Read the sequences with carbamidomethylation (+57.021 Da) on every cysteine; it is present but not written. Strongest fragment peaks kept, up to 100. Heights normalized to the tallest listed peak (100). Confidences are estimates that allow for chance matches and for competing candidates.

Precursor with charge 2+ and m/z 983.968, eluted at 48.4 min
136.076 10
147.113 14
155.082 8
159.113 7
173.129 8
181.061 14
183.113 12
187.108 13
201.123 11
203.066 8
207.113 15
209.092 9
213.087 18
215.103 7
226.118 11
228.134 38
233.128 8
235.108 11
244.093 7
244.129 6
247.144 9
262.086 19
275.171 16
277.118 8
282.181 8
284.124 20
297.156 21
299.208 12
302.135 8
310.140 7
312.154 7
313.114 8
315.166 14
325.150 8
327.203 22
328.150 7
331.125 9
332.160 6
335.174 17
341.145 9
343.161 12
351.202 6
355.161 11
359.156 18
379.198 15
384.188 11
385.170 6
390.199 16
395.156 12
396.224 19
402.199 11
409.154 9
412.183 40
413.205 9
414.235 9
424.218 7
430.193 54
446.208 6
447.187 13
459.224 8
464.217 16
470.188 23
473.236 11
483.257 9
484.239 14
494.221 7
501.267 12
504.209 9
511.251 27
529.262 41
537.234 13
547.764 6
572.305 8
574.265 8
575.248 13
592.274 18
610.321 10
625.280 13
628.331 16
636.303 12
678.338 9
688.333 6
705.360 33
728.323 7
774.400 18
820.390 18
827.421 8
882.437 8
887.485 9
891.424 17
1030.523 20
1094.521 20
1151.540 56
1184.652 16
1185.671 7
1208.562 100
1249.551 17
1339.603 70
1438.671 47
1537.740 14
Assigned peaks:
| m/z | ion |
|---|---|
| 136.076 | imm Y |
| 147.113 | y1 |
| 155.082 | int GP |
| 159.113 | int SV-CO |
| 187.108 | int SV |
| 203.066 | b2 |
| 207.113 | int YA-CO |
| 226.118 | int SVG-H2O |
| 228.134 | int VGA |
| 235.108 | int YA |
| 244.129 | int SVG |
| 284.124 | b3-H2O |
| 302.135 | b3 |
| 315.166 | int SVGA |
| 327.203 | int VGAV |
| 332.160 | int PYA |
| 335.174 | y3 |
| 341.145 | b4-H2O |
| 359.156 | b4 |
| 402.199 | a5 |
| 412.183 | b5-H2O |
| 430.193 | b5 |
| 446.208 | y4-H2O |
| 447.187 | y4-NH3 |
| 464.217 | y4 |
| 501.267 | a6 |
| 511.251 | b6-H2O |
| 529.262 | b6 |
| 574.265 | y5-H2O |
| 575.248 | y5-NH3 |
| 592.274 | y5 |
| 610.321 | b7-H2O |
| 628.331 | b7 |
| 688.333 | y6-NH3 |
| 705.360 | y6 |
| 820.390 | y7 |
| 891.424 | y8 |
| 1151.540 | y10 |
| 1208.562 | y11 |
| 1339.603 | y12 |
| 1438.671 | y13 |
| 1537.740 | y14 |
Matches:
1. DSVGAVVMGPYADLQEGMK (99%)
Monoisotopic mass: 1965.9176 Da | Matched intensity: 58% | Bond coverage: 15 of 18 | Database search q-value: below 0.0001 | Taxon: Aliivibrio salmonicida | Measured neutral mass: 1965.921 Da | Order not fixed by the main ion series: D1-S2, P10-Y11, G17-M18

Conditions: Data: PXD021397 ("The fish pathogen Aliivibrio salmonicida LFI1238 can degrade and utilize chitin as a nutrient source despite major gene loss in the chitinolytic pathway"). Species: Aliivibrio salmonicida LFI1238. Experimental condition: strain: LFI1238; medium: minimal medium with 1% beta-chitin as sole carbon source; time: mid-exponential phase. The proteins had been digested by trypsin. Spectra were recorded on Q Exactive using HCD fragmentation.